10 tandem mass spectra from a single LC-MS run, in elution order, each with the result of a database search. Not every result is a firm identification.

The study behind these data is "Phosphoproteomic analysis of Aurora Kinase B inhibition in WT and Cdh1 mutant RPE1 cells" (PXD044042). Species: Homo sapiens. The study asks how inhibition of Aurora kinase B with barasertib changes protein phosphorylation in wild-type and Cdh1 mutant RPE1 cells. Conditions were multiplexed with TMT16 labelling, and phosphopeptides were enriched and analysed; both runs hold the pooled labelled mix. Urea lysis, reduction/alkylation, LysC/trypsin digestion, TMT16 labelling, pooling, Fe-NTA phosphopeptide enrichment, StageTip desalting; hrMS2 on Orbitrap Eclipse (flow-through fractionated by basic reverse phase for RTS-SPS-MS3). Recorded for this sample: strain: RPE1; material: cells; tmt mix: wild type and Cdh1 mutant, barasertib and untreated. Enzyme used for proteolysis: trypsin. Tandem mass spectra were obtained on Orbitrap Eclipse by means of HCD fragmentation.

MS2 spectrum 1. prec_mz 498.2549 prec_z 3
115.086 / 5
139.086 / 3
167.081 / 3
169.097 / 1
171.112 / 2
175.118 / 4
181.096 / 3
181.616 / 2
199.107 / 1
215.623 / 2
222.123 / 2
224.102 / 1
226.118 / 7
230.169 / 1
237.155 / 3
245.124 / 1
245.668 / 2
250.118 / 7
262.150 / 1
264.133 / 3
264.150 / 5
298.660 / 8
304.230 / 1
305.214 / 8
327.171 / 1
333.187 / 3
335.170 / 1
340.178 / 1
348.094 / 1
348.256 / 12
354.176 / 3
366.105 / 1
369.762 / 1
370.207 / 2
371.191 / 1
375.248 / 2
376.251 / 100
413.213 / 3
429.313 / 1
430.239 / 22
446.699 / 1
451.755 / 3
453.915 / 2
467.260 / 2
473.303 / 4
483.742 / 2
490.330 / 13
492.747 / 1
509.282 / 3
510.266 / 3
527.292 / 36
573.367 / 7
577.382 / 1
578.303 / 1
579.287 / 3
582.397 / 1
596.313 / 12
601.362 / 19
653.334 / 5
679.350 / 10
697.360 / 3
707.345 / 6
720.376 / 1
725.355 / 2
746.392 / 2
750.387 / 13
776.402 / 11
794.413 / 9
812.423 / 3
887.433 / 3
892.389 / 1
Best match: [TMTpro]-APQPTS[Phospho]PPASR
How sure: firm, 99%
Measured neutral mass: 1491.743 Da
Explained peaks: [(175.12, "y1"), (262.15, "y2"), (333.19, "y3"), (430.24, "y4"), (215.62, "y4²⁺"), (527.29, "y5"), (264.15, "y5²⁺"), (892.39, "y8"), (446.70, "y8²⁺"), (376.25, "b1"), (473.30, "b2"), (601.36, "b3"), (245.12, "y2-NH3"), (413.21, "y4-NH3"), (509.28, "y5-H2O"), (510.27, "y5-NH3"), (596.31, "y6-H3PO4"), (298.66, "y6-H3PO4²⁺"), (697.36, "y7-H3PO4"), (794.41, "y8-H3PO4"), (348.26, "a1"), (573.37, "a3"), (169.10, "int. PA"), (171.11, "int. PT-CO"), (181.10, "int. PT-H2O"), (199.11, "int. PT"), (226.12, "int. PQ"), (348.09, "int. PTS[Phospho]-H2O"), (366.11, "int. PTS[Phospho]"), (305.21, "tag ion")]

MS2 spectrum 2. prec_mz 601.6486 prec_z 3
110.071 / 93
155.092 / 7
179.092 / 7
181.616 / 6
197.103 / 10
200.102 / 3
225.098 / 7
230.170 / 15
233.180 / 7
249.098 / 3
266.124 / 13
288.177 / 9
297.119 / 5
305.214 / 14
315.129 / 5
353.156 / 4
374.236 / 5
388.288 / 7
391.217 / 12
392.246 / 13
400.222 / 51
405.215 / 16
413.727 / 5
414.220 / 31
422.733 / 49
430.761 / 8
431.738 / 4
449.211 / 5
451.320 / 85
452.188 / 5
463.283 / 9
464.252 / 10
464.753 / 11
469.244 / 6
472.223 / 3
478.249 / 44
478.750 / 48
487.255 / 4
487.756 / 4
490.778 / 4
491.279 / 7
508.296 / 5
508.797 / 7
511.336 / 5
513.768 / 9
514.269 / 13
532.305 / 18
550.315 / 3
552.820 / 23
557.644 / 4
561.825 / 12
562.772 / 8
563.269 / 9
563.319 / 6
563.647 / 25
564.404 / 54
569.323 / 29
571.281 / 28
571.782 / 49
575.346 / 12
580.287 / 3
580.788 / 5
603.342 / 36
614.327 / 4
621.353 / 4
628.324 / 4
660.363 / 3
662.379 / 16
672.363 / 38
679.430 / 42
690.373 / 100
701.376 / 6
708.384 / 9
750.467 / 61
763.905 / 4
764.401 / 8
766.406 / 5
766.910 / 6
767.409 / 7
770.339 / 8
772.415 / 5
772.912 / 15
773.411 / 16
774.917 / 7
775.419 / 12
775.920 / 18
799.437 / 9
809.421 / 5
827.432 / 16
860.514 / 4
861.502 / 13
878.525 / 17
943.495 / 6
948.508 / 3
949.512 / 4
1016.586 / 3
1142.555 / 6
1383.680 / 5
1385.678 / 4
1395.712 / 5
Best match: [TMTpro]-SASAS[Phospho]HQADIK[TMTpro]
How sure: fair, 65%
Competing matches: [TMTpro]-SAS[Phospho]ASHQADIK[TMTpro] (speculative, 35%)
These differ only in where the modification sits.
Measured neutral mass: 1801.924 Da
Explained peaks (best match): [(451.32, "y1"), (564.40, "y2"), (679.43, "y3"), (750.47, "y4"), (878.53, "y5"), (508.30, "y6²⁺"), (392.25, "b1"), (463.28, "b2"), (550.32, "b3"), (621.35, "b4"), (860.51, "y5-H2O"), (861.50, "y5-NH3"), (430.76, "y5-H2O²⁺"), (532.31, "b3-H2O"), (603.34, "b4-H2O"), (690.37, "b5-H3PO4"), (770.34, "b5-H2O"), (827.43, "b6-H3PO4"), (414.22, "b6-H3PO4²⁺"), (478.25, "b7-H3PO4²⁺"), (513.77, "b8-H3PO4²⁺"), (571.28, "b9-H3PO4²⁺"), (200.10, "int. QA"), (266.12, "int. HQ"), (315.13, "int. QAD"), (452.19, "int. HQAD"), (110.07, "Imm-H"), (305.21, "tag ion"), (478.75, "b7-H3PO4²⁺ isotope")]

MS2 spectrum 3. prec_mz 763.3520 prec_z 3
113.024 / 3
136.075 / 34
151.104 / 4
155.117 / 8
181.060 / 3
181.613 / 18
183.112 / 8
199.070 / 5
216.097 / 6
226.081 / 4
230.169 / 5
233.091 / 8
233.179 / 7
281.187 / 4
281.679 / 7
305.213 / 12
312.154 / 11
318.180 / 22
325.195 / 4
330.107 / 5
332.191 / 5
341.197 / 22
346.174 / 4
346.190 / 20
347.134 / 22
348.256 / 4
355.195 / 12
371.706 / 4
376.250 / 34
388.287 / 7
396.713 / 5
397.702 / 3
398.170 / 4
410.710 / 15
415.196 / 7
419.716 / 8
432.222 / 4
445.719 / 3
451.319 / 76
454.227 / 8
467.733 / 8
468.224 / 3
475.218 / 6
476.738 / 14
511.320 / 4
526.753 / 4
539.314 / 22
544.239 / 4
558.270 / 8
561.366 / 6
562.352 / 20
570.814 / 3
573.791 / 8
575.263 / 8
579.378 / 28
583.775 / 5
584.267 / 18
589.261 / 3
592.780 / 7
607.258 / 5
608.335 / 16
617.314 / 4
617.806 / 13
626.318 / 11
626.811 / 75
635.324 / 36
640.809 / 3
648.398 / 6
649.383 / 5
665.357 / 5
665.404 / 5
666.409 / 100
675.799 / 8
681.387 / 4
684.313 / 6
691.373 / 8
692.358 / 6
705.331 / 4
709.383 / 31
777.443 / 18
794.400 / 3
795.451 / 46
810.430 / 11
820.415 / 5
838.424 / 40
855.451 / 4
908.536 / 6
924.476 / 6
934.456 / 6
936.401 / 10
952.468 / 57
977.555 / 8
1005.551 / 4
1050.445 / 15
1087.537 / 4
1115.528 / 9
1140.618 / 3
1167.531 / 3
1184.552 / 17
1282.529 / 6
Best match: [TMTpro]-AYS[Phospho]TENYS[Phospho]LESQK[TMTpro]
How sure: fair, 75%
Competing matches: [TMTpro]-AYST[Phospho]ENYS[Phospho]LESQK[TMTpro] (speculative, 20%)
These differ only in where the modification sits.
Measured neutral mass: 2287.034 Da
Explained peaks (best match): [(451.32, "y1"), (579.38, "y2"), (666.41, "y3"), (795.45, "y4"), (908.54, "y5"), (376.25, "b1"), (539.31, "b2"), (936.40, "b5"), (1050.45, "b6"), (561.37, "y2-H2O"), (562.35, "y2-NH3"), (281.68, "y2-NH3²⁺"), (648.40, "y3-H2O"), (649.38, "y3-NH3"), (325.20, "y3-NH3²⁺"), (777.44, "y4-H2O"), (977.56, "y6-H3PO4"), (1140.62, "y7-H3PO4"), (570.81, "y7-H3PO4²⁺"), (692.36, "y9-H3PO4²⁺"), (608.34, "b3-H3PO4"), (709.38, "b4-H3PO4"), (838.42, "b5-H3PO4"), (952.47, "b6-H3PO4"), (1115.53, "b7-H3PO4"), (1282.53, "b8-H3PO4"), (348.26, "a1"), (511.32, "a2"), (216.10, "int. SQ"), (136.08, "Imm-Y"), (305.21, "tag ion")]

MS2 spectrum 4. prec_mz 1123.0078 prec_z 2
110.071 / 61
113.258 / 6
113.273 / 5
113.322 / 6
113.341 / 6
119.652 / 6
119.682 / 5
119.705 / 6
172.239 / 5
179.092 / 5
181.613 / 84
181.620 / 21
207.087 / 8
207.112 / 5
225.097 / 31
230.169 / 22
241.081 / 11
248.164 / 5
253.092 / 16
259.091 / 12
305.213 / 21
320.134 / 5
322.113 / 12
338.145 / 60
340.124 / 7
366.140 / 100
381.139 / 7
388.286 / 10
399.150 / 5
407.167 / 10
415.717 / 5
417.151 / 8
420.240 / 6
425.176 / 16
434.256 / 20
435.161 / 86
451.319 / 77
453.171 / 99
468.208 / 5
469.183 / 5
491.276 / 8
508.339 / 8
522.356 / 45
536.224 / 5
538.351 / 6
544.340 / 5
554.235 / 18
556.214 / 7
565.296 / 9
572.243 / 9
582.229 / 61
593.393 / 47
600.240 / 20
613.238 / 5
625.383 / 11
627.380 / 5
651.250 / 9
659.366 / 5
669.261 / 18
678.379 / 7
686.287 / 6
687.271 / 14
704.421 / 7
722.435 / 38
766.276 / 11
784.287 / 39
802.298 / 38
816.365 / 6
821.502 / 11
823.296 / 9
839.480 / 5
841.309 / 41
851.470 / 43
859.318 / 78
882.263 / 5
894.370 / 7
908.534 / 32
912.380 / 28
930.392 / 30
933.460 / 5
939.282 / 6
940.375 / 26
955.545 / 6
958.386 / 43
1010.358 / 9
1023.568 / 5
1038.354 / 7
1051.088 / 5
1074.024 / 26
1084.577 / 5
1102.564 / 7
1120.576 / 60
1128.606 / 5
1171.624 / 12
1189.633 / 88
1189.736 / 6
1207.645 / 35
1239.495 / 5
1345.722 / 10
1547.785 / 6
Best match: [Acetyl]-ADHSFSDGVPS[Phospho]DSVEAAK[TMTpro]
How sure: firm, 99%
Measured neutral mass: 2244.001 Da
Explained peaks: [(451.32, "y1"), (522.36, "y2"), (593.39, "y3"), (722.44, "y4"), (821.50, "y5"), (908.53, "y6"), (1023.57, "y7"), (366.14, "b3"), (453.17, "b4"), (600.24, "b5"), (687.27, "b6"), (802.30, "b7"), (859.32, "b8"), (958.39, "b9"), (704.42, "y4-H2O"), (1189.63, "y9-H3PO4"), (1345.72, "y11-H3PO4"), (1547.79, "y13-H3PO4"), (435.16, "b4-H2O"), (582.23, "b5-H2O"), (669.26, "b6-H2O"), (784.29, "b7-H2O"), (841.31, "b8-H2O"), (940.38, "b9-H2O"), (1239.50, "b12-H3PO4"), (338.15, "a3"), (425.18, "a4"), (572.24, "a5"), (930.39, "a9"), (207.09, "int. HS-H2O"), (225.10, "int. HS"), (253.09, "int. DH"), (322.11, "int. DHS-H2O"), (340.12, "int. DHS"), (110.07, "Imm-H"), (305.21, "tag ion")]

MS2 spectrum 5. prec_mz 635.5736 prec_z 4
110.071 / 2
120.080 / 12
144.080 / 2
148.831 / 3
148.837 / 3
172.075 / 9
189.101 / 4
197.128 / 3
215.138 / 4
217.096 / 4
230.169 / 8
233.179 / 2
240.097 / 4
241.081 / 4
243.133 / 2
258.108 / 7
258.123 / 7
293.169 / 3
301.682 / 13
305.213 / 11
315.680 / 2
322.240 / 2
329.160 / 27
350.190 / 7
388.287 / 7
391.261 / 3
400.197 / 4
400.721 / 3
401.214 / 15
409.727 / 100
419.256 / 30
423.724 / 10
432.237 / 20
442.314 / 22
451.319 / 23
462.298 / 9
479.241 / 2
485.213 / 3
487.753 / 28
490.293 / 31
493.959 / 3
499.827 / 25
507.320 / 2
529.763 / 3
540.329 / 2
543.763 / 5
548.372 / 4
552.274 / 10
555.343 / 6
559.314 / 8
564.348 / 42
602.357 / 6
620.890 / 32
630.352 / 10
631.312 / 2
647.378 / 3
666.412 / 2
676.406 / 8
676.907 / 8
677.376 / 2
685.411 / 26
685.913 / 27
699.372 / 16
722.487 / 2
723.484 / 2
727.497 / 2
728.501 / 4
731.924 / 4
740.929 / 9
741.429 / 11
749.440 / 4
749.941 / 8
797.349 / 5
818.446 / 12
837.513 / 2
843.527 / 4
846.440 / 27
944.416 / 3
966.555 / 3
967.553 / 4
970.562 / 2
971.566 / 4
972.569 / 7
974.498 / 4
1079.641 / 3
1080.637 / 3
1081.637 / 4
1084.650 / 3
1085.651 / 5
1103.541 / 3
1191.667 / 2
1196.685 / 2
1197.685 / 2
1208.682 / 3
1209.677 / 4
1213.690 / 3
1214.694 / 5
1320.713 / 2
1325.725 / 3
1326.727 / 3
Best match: [TMTpro]-NAS[Phospho]AS[Phospho]FQELEDK[TMTpro]K[TMTpro]
How sure: firm, 99%
Measured neutral mass: 2538.265 Da
Explained peaks: [(451.32, "y1"), (442.31, "y2²⁺"), (499.83, "y3²⁺"), (564.35, "y4²⁺"), (620.89, "y5²⁺"), (685.41, "y6²⁺"), (749.44, "y7²⁺"), (419.26, "b1"), (490.29, "b2"), (555.34, "y4-H2O²⁺"), (676.41, "y6-H2O²⁺"), (740.93, "y7-NH3²⁺"), (559.31, "b3-H3PO4"), (630.35, "b4-H3PO4"), (797.35, "b5-H3PO4"), (944.42, "b6-H3PO4"), (391.26, "a1"), (462.30, "a2"), (631.31, "p-NH3⁴⁺"), (677.38, "int. EDK[TMTpro]"), (120.08, "Imm-F"), (305.21, "tag ion"), (676.91, "y6-H2O²⁺ isotope"), (685.91, "y6²⁺ isotope"), (741.43, "y7-NH3²⁺ isotope")]

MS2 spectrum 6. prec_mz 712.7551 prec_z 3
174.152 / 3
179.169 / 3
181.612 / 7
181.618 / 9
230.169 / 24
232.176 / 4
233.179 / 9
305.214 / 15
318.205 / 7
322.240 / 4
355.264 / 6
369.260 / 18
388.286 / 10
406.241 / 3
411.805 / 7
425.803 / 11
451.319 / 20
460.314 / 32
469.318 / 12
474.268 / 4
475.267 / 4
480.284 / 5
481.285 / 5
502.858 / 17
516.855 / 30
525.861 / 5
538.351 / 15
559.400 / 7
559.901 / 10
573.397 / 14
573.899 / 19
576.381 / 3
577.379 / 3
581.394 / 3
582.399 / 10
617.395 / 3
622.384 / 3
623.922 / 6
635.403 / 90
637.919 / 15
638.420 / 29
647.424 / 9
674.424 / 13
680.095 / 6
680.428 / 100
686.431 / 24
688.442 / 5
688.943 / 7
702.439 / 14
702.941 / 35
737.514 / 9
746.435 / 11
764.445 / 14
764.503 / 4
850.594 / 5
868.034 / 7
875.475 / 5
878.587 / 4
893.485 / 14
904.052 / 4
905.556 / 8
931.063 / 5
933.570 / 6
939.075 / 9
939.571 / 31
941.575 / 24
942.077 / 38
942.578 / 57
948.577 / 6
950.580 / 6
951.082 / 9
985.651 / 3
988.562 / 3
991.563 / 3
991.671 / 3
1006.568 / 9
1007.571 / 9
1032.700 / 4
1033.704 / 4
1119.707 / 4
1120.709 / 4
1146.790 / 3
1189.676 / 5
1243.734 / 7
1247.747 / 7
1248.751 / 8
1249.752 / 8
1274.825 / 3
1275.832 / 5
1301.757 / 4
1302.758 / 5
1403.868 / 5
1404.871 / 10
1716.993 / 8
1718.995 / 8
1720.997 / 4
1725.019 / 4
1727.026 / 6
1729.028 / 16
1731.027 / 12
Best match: [TMTpro]-K[TMTpro]IS[Phospho]ILEEPSK[TMTpro]
How sure: firm, 99%
Measured neutral mass: 2135.243 Da
Explained peaks: [(451.32, "y1"), (538.35, "y2"), (635.40, "y3"), (318.21, "y3²⁺"), (764.45, "y4"), (893.49, "y5"), (1006.57, "y6"), (737.51, "b1"), (369.26, "b1²⁺"), (850.59, "b2"), (425.80, "b2²⁺"), (622.38, "b5²⁺"), (617.40, "y3-H2O"), (746.44, "y4-H2O"), (875.48, "y5-H2O"), (988.56, "y6-H2O"), (1301.76, "y9-H3PO4"), (460.31, "b3-H3PO4²⁺"), (1032.70, "b4-H3PO4"), (516.86, "b4-H3PO4²⁺"), (573.40, "b5-H3PO4²⁺"), (1274.83, "b6-H3PO4"), (637.92, "b6-H3PO4²⁺"), (1403.87, "b7-H3PO4"), (702.44, "b7-H3PO4²⁺"), (680.10, "p-H3PO4³⁺"), (305.21, "tag ion"), (573.90, "b5-H3PO4²⁺ isotope"), (1007.57, "y6 isotope"), (1033.70, "b4-H3PO4 isotope"), (1275.83, "b6-H3PO4 isotope"), (1302.76, "y9-H3PO4 isotope")]

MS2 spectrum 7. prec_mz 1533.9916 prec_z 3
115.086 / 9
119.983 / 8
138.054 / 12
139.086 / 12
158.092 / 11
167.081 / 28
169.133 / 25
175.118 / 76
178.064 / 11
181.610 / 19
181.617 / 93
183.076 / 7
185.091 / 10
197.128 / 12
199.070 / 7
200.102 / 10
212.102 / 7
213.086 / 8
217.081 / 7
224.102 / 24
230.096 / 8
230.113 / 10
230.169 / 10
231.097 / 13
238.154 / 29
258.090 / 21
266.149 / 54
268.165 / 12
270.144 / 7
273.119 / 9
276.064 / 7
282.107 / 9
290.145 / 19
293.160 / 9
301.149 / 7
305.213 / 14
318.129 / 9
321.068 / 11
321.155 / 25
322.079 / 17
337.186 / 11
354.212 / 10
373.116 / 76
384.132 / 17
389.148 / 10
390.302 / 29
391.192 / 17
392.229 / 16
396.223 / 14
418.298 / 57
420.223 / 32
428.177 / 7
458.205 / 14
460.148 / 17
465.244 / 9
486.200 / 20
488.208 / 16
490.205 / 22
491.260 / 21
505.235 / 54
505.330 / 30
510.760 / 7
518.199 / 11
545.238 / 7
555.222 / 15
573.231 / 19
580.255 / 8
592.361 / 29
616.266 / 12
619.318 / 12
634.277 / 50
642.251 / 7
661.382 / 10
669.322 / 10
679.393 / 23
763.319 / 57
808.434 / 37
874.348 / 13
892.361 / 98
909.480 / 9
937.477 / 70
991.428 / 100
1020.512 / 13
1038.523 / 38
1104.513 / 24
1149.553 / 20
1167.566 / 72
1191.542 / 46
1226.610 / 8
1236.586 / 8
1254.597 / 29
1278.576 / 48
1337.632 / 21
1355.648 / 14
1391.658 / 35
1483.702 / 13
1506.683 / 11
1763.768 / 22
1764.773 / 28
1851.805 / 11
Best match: [TMTpro]-LSSSEETESTQC[Carbamidomethyl]C[Carbamidomethyl]PGSPVAQTES[Phospho]PC[Carbamidomethyl]DLSSIVEEENTDR
How sure: tentative, 45%
Competing matches: [TMTpro]-LSSSEETESTQC[Carbamidomethyl]C[Carbamidomethyl]PGS[Phospho]PVAQTESPC[Carbamidomethyl]DLSSIVEEENTDR (tentative, 45%); [TMTpro]-LSSSEETESTQC[Carbamidomethyl]C[Carbamidomethyl]PGSPVAQT[Phospho]ESPC[Carbamidomethyl]DLSSIVEEENTDR (speculative, 5%)
These differ only in where the modification sits.
Measured neutral mass: 4598.953 Da
Explained peaks (best match): [(175.12, "y1"), (290.15, "y2"), (391.19, "y3"), (505.24, "y4"), (634.28, "y5"), (763.32, "y6"), (892.36, "y7"), (991.43, "y8"), (1104.51, "y9"), (1191.54, "y10"), (1278.58, "y11"), (1391.66, "y12"), (1506.68, "y13"), (1763.77, "y15"), (418.30, "b1"), (505.33, "b2"), (592.36, "b3"), (679.39, "b4"), (808.43, "b5"), (937.48, "b6"), (1038.52, "b7"), (1167.57, "b8"), (1254.60, "b9"), (1355.65, "b10"), (1483.70, "b11"), (158.09, "y1-NH3"), (273.12, "y2-NH3"), (488.21, "y4-NH3"), (616.27, "y5-H2O"), (874.35, "y7-H2O"), (661.38, "b4-H2O"), (1020.51, "b7-H2O"), (1149.55, "b8-H2O"), (1236.59, "b9-H2O"), (1337.63, "b10-H2O"), (390.30, "a1"), (909.48, "a6"), (1226.61, "a9"), (167.08, "int. SP-H2O"), (169.13, "int. PV-CO"), (185.09, "int. SP"), (197.13, "int. PV"), (199.07, "int. SE-H2O"), (200.10, "int. AQ"), (212.10, "int. TQ-H2O"), (213.09, "int. ET-H2O"), (217.08, "int. SE"), (230.10, "int. C[Carbamidomethyl]P-CO"), (230.11, "int. TQ"), (231.10, "int. ET"), (258.09, "int. C[Carbamidomethyl]P"), (268.17, "int. PVA"), (276.06, "int. C[Carbamidomethyl]D"), (301.15, "int. AQT"), (318.13, "int. TES"), (321.07, "int. C[Carbamidomethyl]C[Carbamidomethyl]"), (373.12, "int. PC[Carbamidomethyl]D"), (389.15, "int. C[Carbamidomethyl]DL"), (396.22, "int. PVAQ"), (486.20, "int. PC[Carbamidomethyl]DL"), (573.23, "int. PC[Carbamidomethyl]DLS"), (305.21, "tag ion"), (1764.77, "y15 isotope")]

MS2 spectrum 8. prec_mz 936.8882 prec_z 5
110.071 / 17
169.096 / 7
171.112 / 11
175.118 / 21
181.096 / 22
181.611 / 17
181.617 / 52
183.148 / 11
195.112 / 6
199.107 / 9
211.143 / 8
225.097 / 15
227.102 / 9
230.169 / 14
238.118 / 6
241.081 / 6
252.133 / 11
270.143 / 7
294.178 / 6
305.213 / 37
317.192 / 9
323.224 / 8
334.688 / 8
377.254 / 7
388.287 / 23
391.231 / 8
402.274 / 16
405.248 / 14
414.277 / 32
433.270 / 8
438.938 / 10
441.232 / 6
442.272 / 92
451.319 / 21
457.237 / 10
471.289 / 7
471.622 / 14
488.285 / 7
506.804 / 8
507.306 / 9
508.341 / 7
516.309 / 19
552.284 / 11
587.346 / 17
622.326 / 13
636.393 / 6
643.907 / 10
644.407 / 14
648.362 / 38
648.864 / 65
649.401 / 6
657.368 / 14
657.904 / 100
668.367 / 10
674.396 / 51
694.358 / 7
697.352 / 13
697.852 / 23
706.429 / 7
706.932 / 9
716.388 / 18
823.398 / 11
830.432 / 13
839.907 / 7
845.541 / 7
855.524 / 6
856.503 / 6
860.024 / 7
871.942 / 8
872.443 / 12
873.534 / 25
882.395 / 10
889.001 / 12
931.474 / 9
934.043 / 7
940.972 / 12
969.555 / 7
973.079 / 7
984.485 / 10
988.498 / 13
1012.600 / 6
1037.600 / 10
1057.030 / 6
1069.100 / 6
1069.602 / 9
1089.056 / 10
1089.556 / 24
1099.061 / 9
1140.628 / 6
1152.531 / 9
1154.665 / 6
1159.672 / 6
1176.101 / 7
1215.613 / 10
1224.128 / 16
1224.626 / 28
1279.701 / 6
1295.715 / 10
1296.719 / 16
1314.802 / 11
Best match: [TMTpro]-HPELTK[TMTpro]PPPLM[Oxidation]AAEPTAPLSHSASSDPADRLS[Phospho]PFLAAR
How sure: good, 90%
Measured neutral mass: 4679.405 Da
Explained peaks: [(175.12, "y1"), (317.19, "y3"), (674.40, "y6"), (697.35, "y12²⁺"), (442.27, "b1"), (668.37, "b3"), (334.69, "b3²⁺"), (391.23, "b4²⁺"), (1314.80, "b6"), (657.90, "b6²⁺"), (438.94, "b6³⁺"), (706.43, "b7²⁺"), (471.29, "b7³⁺"), (860.02, "b10²⁺"), (1069.10, "b14²⁺"), (657.37, "y6-NH3"), (856.50, "y8-H3PO4"), (1012.60, "y9-H3PO4"), (506.80, "y9-H3PO4²⁺"), (1295.72, "y12-H3PO4"), (648.36, "y12-H3PO4²⁺"), (871.94, "y17-H3PO4²⁺"), (1089.06, "y21-H3PO4²⁺"), (414.28, "a1"), (252.13, "int. PTA-H2O"), (270.14, "int. PTA"), (405.25, "int. PPPL"), (441.23, "int. PELT"), (552.28, "int. PPPLM[Oxidation]"), (873.53, "int. PELTK[TMTpro]"), (110.07, "Imm-H"), (305.21, "tag ion"), (507.31, "y9-H3PO4²⁺ isotope"), (706.93, "b7²⁺ isotope"), (872.44, "y17-H3PO4²⁺ isotope"), (1069.60, "b14²⁺ isotope"), (1089.56, "y21-H3PO4²⁺ isotope"), (1296.72, "y12-H3PO4 isotope")]

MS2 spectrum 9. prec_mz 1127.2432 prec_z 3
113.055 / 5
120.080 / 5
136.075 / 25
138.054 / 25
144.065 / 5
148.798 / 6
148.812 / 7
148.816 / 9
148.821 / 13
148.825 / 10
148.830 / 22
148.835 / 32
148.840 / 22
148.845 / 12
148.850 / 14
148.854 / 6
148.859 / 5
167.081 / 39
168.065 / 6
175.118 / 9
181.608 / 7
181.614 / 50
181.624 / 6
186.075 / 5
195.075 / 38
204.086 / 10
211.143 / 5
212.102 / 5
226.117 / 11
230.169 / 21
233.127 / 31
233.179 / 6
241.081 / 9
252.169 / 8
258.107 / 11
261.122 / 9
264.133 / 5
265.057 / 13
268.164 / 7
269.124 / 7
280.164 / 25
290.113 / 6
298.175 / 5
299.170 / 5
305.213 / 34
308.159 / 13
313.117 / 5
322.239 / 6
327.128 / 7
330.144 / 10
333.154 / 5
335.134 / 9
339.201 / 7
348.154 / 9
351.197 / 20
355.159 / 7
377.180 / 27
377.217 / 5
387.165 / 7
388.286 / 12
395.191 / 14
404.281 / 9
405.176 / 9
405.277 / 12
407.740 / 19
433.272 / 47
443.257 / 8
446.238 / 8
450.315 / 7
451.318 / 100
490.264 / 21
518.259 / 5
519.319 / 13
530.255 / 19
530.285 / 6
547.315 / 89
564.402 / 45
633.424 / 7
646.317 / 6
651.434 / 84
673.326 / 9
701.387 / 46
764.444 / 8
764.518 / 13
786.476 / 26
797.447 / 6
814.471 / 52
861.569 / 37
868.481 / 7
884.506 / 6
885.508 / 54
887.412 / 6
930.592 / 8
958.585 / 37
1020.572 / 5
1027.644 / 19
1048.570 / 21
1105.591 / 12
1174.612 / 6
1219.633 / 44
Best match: [TMTpro]-QNPGLAYGNPYSGIQESSSPS[Phospho]PLSIK[TMTpro]
How sure: good, 90%
Measured neutral mass: 3378.708 Da
Explained peaks: [(451.32, "y1"), (564.40, "y2"), (651.43, "y3"), (764.52, "y4"), (861.57, "y5"), (433.27, "b1"), (547.32, "b2"), (701.39, "b4"), (814.47, "b5"), (885.51, "b6"), (1048.57, "b7"), (1105.59, "b8"), (1219.63, "b9"), (633.42, "y3-H2O"), (930.59, "y6-H3PO4"), (1027.64, "y7-H3PO4"), (530.29, "b2-NH3"), (797.45, "b5-NH3"), (868.48, "b6-NH3"), (405.28, "a1"), (519.32, "a2"), (786.48, "a5"), (1020.57, "a7"), (211.14, "int. PL"), (212.10, "int. NP"), (233.13, "int. PY-CO"), (258.11, "int. QE"), (261.12, "int. PY"), (265.06, "int. PS[Phospho]"), (268.16, "int. PGL"), (269.12, "int. NPG"), (280.16, "int. PLS-H2O"), (298.18, "int. PLS"), (299.17, "int. GIQ"), (330.14, "int. PYS-H2O"), (335.13, "int. YGN"), (339.20, "int. PGLA"), (348.15, "int. PYS"), (405.18, "int. PYSG"), (518.26, "int. PYSGI"), (646.32, "int. PYSGIQ"), (136.08, "Imm-Y"), (305.21, "tag ion")]

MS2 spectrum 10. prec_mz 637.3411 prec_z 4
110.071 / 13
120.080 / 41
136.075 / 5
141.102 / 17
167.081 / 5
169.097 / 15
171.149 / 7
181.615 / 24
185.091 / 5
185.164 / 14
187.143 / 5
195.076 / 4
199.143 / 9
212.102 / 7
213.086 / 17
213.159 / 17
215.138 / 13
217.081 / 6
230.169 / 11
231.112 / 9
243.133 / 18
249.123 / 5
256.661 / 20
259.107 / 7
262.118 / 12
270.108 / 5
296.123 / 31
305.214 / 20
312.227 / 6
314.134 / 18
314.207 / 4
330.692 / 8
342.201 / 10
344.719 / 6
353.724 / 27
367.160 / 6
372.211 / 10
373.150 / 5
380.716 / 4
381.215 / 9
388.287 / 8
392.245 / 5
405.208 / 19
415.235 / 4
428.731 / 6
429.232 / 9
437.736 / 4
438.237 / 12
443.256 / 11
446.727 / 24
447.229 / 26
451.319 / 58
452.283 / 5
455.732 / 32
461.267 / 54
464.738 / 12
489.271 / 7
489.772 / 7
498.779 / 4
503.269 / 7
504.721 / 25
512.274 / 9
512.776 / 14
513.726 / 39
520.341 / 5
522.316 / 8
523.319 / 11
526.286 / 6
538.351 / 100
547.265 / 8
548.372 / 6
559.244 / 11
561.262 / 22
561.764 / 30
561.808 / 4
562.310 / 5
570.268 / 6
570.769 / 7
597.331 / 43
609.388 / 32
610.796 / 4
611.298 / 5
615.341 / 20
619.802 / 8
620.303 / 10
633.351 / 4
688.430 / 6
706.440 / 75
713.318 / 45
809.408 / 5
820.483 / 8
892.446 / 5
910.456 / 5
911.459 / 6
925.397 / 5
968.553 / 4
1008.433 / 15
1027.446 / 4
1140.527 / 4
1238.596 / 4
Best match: [TMTpro]-SS[Phospho]PGPDTLVVLEFNPASK[TMTpro]
How sure: firm, 98%
Measured neutral mass: 2545.335 Da
Explained peaks: [(451.32, "y1"), (538.35, "y2"), (609.39, "y3"), (706.44, "y4"), (353.72, "y4²⁺"), (820.48, "y5"), (392.25, "b1"), (559.24, "b2"), (713.32, "b4"), (925.40, "b6"), (1238.60, "b9"), (520.34, "y2-H2O"), (688.43, "y4-H2O"), (344.72, "y4-H2O²⁺"), (461.27, "b2-H3PO4"), (615.34, "b4-H3PO4"), (1008.43, "b7-H2O"), (270.11, "int. GPD"), (296.12, "int. PDT-H2O"), (312.23, "int. LVV"), (314.13, "int. PDT"), (314.21, "int. TLV"), (342.20, "int. VLE"), (367.16, "int. PGPD"), (429.23, "int. DTLV"), (489.27, "int. VLEF"), (526.29, "int. PDTLV"), (120.08, "Imm-F"), (305.21, "tag ion")]